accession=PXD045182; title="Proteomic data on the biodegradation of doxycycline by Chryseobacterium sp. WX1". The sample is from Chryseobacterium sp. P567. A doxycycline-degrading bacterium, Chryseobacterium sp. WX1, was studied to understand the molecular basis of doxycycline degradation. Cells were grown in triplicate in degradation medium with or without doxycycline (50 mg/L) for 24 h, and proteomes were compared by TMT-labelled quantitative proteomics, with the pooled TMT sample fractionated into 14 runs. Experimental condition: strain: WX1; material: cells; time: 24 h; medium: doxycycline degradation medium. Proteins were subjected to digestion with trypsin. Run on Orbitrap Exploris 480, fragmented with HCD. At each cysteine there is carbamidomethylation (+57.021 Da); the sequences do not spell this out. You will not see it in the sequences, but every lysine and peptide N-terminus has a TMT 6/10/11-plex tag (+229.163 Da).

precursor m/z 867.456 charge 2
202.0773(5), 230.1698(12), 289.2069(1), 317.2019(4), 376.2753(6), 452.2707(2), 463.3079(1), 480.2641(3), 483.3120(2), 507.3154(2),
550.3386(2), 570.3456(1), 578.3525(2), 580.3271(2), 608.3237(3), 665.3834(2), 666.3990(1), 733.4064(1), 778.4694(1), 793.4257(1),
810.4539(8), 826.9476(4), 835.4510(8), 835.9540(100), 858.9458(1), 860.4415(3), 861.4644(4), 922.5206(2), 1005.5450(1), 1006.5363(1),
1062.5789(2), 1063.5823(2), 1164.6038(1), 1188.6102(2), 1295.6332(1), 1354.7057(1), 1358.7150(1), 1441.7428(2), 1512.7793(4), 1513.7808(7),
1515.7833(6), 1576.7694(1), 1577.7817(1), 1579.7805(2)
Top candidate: SYQGM[Oxidation]GSLSAMK
P(correct): 90%
Elemental formula: C68[13C]8H126N16[15N]2O23S2; Cleavages seen: 9 of 11; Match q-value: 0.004; Protein: Inosine-5'-monophosphate dehydrogenase (guaB, A0A5R9PSR5); Protein positions: 386-397
Annotation:
mz,ion
230.1698,tag ion
835.4510,precursor-64^2
376.2753,y1
317.2019,b1
608.3237,b3
480.2641,b2
452.2707,a2
578.3525,y3
507.3154,y2
922.5206,y7
665.3834,y4
580.3271,a3
1062.5789,y9-64
289.2069,a1
778.4694,y5